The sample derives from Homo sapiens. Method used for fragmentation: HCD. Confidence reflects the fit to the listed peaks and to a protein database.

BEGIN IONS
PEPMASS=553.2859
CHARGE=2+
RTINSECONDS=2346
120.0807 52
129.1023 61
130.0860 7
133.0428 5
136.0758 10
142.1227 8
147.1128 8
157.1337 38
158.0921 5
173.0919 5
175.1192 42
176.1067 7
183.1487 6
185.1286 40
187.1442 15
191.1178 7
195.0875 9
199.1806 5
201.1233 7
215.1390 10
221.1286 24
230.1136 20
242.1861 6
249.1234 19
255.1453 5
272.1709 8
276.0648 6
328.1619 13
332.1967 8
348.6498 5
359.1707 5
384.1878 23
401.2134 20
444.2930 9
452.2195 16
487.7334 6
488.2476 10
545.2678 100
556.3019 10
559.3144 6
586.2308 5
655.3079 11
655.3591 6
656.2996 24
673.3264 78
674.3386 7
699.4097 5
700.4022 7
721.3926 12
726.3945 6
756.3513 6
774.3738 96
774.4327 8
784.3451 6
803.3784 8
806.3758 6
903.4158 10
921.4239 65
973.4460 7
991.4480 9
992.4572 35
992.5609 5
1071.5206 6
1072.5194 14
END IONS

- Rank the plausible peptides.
  1) LAFTQGSPER (confident)

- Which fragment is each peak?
  120.0807 [Imm-F], 157.1337 [a2], 158.0921 [y1-17], 175.1192 [y1], 185.1286 [b2], 221.1286 [internal FT-28], 230.1136 [internal TQ], 249.1234 [internal FT], 328.1619 [y6-18^2], 332.1967 [b3], 384.1878 [y3-17], 401.2134 [y3], 452.2195 [y8-18^2], 487.7334 [y9-18^2], 488.2476 [y4], 545.2678 [y5], 656.2996 [y6-17], 673.3264 [y6], 774.3738 [y7]

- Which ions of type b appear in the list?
  b2 and b3.